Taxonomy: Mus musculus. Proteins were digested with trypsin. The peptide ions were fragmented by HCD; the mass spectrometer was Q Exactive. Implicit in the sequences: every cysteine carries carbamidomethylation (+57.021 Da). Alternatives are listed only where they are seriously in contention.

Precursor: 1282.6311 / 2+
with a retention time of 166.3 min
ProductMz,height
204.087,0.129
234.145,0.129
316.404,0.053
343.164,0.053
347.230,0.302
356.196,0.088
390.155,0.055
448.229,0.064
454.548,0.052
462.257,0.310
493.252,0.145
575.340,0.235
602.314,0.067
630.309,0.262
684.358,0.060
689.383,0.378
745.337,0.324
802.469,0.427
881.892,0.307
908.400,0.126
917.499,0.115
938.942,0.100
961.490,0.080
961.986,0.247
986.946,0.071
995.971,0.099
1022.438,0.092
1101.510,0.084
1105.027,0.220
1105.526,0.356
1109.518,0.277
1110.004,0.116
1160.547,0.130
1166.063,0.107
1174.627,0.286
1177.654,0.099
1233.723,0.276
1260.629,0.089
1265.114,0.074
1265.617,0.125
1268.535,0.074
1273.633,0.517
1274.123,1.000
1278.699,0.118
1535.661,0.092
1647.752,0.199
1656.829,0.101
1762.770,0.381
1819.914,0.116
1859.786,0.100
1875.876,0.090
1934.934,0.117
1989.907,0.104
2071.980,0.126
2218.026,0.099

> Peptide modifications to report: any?
No, none.

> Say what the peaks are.
234.15 -> y2 +SK, 347.23 -> y3 +L, 462.26 -> y4 +D, 575.34 -> y5 +L, 689.38 -> y6 +N, 802.47 -> y7 +L, 917.50 -> y8 +D, 1177.65 -> y10 +FL, 1278.70 -> y11 +T, 1656.83 -> y14 +NTY, 1819.91 -> y15 +Y, 1934.93 -> y16 +D, 2071.98 -> y17 +H, 1105.03 -> y18^2 +H, 356.20 -> b3 +NLQ, 493.25 -> b4 +H, 630.31 -> b5 +H, 745.34 -> b6 +D, 908.40 -> b7 +Y, 1022.44 -> b8 +N, 1647.75 -> b13, 1762.77 -> b14 +D, 881.89 -> b14^2, 1875.88 -> b15 +L, 1989.91 -> b16 +N, 2218.03 -> b18 +LD, 1109.52 -> b18^2, 1166.06 -> b19^2 +L, 1160.55 -> y19-NH3^2, 1268.54 -> b10-H2O, 986.95 -> b16-NH3^2, 602.31 -> a5, 1273.63 -> prec-H2O^2, 1274.12 -> prec-NH3^2, 343.16 -> internal DLN, 390.16 -> internal HHD, 1105.53 -> y18^2 13C

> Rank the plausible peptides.
NLQHHDYNTYTFLDLNLDLSK, probability 99%

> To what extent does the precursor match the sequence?
We calculate m/z 1282.6244, so the error is +5.2 ppm.

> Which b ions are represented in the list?
b3, b4, b5, b6, b7, b8, b13, b14, b15, b16, b18 and b19.